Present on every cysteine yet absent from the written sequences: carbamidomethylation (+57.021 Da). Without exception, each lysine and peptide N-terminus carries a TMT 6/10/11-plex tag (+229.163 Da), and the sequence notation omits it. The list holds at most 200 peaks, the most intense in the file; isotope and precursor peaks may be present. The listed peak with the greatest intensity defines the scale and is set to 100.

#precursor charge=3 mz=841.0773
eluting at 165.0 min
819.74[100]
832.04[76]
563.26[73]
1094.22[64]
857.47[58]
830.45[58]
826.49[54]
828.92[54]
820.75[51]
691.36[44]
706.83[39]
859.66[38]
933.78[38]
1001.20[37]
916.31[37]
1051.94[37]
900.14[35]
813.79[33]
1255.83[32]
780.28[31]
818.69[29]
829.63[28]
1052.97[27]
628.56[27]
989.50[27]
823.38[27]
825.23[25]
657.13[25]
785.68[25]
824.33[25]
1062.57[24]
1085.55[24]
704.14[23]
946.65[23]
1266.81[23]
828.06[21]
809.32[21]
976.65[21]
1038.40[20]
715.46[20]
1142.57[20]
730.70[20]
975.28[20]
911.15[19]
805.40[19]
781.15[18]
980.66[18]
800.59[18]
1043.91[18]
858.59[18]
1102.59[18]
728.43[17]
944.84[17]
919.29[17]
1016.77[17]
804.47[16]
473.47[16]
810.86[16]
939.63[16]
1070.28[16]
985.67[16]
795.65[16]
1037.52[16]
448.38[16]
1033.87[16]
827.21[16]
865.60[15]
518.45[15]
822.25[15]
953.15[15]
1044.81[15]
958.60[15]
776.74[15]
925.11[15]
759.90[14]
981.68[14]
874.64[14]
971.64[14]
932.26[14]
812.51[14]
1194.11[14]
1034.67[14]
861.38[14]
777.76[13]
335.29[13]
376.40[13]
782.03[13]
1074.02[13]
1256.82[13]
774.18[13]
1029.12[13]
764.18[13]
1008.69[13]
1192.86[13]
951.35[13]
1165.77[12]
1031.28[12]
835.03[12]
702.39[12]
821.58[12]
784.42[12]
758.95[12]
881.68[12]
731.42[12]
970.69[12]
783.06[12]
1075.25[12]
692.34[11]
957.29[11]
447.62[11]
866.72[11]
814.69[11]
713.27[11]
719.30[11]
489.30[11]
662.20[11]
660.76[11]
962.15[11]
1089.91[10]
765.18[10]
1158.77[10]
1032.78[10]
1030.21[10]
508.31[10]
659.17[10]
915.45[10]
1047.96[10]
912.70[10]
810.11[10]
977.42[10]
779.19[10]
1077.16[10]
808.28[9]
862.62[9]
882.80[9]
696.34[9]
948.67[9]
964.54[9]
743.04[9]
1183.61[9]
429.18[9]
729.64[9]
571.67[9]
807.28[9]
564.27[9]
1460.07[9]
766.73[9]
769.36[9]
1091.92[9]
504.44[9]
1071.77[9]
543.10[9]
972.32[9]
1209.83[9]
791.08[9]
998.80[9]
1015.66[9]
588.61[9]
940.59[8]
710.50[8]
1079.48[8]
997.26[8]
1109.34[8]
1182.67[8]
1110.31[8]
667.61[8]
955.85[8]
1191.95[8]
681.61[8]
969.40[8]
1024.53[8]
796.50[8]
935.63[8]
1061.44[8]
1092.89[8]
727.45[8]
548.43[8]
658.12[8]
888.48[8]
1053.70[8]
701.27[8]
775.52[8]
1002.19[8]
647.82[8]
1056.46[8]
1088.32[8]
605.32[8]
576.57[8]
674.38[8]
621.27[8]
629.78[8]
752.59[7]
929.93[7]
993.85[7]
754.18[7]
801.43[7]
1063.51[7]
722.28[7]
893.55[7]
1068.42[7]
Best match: CQPLELDGLGFEELQDLCR - 0.99
Modified residues: only the fixed ones | Molecular formula: C105[13C]4H174N27[15N]O36S2 | Error: -3.6 ppm | Bond coverage: 12 of 18 | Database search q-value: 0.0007 | Protein's organism: Mus musculus
Annotated peaks: y4 563.26 | b17++ 1094.22 | b5 857.47 | y5 691.36 | b13++ 859.66 | b14++ 916.31 | b9 1255.83 | b9++ 628.56 | y8 1062.57 | b7 1085.55 | b8 1142.57 | b5 13C 858.59 | b4 728.43 | y6 804.47 | b16++ 1037.52 | y2 335.29 | b9 13C 1256.82 | y5 13C 692.34 | y4 13C 564.27 | y15-H2O++ 888.48 | y9++ 605.32 | y5-NH3 674.38 | y8 13C 1063.51

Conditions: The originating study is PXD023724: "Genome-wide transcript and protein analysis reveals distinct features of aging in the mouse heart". The analysed material came from Mus musculus. Sample conditions: strain: Diversity Outbred; material: heart; mixed in run: 10 mice of ages 6, 12 and 18 months, both sexes. Protein digestion was performed with trypsin. MS2 spectra: CID, acquired on Orbitrap Fusion. Fragments were measured at unit resolution, so match them within 0.5 m/z.